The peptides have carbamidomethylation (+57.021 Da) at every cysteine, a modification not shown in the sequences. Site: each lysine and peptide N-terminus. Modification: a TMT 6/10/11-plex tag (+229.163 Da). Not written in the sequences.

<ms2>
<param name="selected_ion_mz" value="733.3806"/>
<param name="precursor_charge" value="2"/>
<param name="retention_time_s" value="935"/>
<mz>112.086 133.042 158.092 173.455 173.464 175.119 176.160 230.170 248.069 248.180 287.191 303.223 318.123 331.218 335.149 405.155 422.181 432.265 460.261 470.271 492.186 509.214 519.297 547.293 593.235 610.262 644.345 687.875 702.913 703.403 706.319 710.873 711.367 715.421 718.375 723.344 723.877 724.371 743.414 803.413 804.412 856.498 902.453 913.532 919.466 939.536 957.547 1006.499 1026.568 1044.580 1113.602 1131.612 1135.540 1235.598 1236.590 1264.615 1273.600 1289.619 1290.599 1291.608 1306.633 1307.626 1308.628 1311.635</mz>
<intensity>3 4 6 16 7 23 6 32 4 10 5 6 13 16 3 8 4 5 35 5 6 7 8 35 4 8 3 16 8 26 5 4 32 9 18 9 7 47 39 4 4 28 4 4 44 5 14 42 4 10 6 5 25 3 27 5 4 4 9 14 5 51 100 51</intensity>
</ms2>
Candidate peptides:
  TESPVLTSSCR (99%)
Modified residues: only the fixed ones | Calculated mass: 1464.7445 Da | Intensity explained: 54% | From protein: Protein unc-45 homolog A (UNC45A, Q9H3U1) | Location: 654-664 | Species: Homo sapiens | Neutral mass: 1464.747 Da | Residues the ladder does not order: none
Ions assigned: 175.119 y_1, 335.149 y_2, 422.181 y_3, 509.214 y_4, 610.262 y_5, 723.344 y_6, 919.466 y_8, 1006.499 y_9, 1135.540 y_10, 331.218 b_1, 460.261 b_2, 547.293 b_3, 644.345 b_4, 743.414 b_5, 856.498 b_6, 957.547 b_7, 1044.580 b_8, 1131.612 b_9, 158.092 y_1-NH3, 318.123 y_2-NH3, 405.155 y_3-NH3, 492.186 y_4-NH3, 593.235 y_5-NH3, 706.319 y_6-NH3, 939.536 b_7-H2O, 1026.568 b_8-H2O, 1113.602 b_9-H2O, 303.223 a_1, 432.265 a_2, 519.297 a_3, 715.421 a_5, 724.371 prec-H2O(2+), 248.069 int. SC, 112.086 immonium R-NH3, 133.042 immonium C(cam), 230.170 cleaved tag

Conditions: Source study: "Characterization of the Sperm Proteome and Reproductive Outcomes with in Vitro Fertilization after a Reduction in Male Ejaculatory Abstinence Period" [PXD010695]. The specimen is from Homo sapiens. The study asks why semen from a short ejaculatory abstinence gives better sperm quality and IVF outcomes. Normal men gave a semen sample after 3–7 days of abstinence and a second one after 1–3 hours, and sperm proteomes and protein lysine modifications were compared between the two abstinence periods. Sample conditions: material: sperm from semen; clinical group: normal. The proteins underwent trypsin digestion. Acquisition details: instrument Orbitrap Fusion, fragmentation HCD.